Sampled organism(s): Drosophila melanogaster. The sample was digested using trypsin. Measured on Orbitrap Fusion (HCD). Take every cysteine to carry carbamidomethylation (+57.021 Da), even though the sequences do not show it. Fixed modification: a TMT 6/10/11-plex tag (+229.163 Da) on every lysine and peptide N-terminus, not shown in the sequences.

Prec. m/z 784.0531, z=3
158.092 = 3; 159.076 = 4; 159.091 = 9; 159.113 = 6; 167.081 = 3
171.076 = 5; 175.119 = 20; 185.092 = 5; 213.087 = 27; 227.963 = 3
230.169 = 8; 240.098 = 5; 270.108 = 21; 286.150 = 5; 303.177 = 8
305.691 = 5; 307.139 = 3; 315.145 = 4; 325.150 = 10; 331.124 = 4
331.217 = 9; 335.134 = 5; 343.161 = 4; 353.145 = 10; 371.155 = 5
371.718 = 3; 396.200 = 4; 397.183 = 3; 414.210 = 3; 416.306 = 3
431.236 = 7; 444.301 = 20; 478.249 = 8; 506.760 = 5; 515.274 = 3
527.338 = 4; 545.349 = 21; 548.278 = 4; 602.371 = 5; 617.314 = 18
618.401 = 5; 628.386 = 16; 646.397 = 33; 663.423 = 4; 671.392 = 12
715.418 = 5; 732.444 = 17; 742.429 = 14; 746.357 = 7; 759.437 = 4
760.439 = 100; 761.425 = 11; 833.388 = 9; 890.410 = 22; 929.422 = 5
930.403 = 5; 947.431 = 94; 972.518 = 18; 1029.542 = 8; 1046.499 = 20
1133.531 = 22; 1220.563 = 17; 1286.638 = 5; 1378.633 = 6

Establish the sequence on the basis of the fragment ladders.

Since the precursor at m/z 784.0531 has charge 3+, its neutral mass is 2349.137 Da.

From a start of water plus a proton (19.018), the y ions read from the C-terminal end:
y1 175.119: +156.101 = R
y2 303.177: +128.058 = Q
y3 431.236: +128.059 = Q
y4 617.314: +186.078 = W
y5 746.357: +129.043 = E
y6 833.388: +87.031 = S
y7 890.410: +57.022 = G
y8 947.431: +57.021 = G
y9 1046.499: +99.068 = V
y10 1133.531: +87.032 = S
y11 1220.563: +87.032 = S
y13 1378.633: +158.070 = maybe A + S, or G + T; order not shown
Subtract the last y ion from the whole peptide (MH+): 971.51 = residues not identified by this step

The b-ion series, read from the N-terminus, with a start of 1.007 (one proton):
b1 331.217: +330.210 = T with the terminal +229.16
b2 444.301: +113.084 = L/I
b3 545.349: +101.048 = T
b4 646.397: +101.048 = T
b5 760.439: +114.042 = N
b7 972.518: +212.079 = maybe D + P; order not shown
b8 1029.542: +57.024 = G

Joining the ladders at b 1029.542 and y 1220.563: 101.05 = T

These steps get as far as TLTTN(212.079 Da)GTSSVGGSEWQQR, leaving the gaps open. L is written for L/I.

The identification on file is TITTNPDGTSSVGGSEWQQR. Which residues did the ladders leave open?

The gap of 212.079 is PD, calculated 212.080.
Total: 2349.140 Da calculated, 2349.137 Da from the precursor.

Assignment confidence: almost certain, 99%
Matched peaks:
* 175.119 = y1
* 303.177 = y2
* 431.236 = y3
* 617.314 = y4
* 746.357 = y5
* 833.388 = y6
* 890.410 = y7
* 947.431 = y8
* 1046.499 = y9
* 1133.531 = y10
* 1220.563 = y11
* 1378.633 = y13
* 331.217 = b1
* 444.301 = b2
* 545.349 = b3
* 646.397 = b4
* 760.439 = b5
* 972.518 = b7
* 1029.542 = b8
* 158.092 = y1-NH3
* 286.150 = y2-NH3
* 414.210 = y3-NH3
* 929.422 = y8-H2O
* 930.403 = y8-NH3
* 527.338 = b3-H2O
* 628.386 = b4-H2O
* 742.429 = b5-H2O
* 1286.638 = b11-H2O
* 416.306 = a2
* 618.401 = a4
* 732.444 = a5
* 159.076 = internal-GT
* 185.092 = internal-PD-CO
* 213.087 = internal-PD
* 270.108 = internal-PDG
* 315.145 = internal-WQ
* 331.124 = internal-GGSE
* 371.155 = internal-PDGT
* 159.091 = Imm-W
* 230.169 = cleaved tag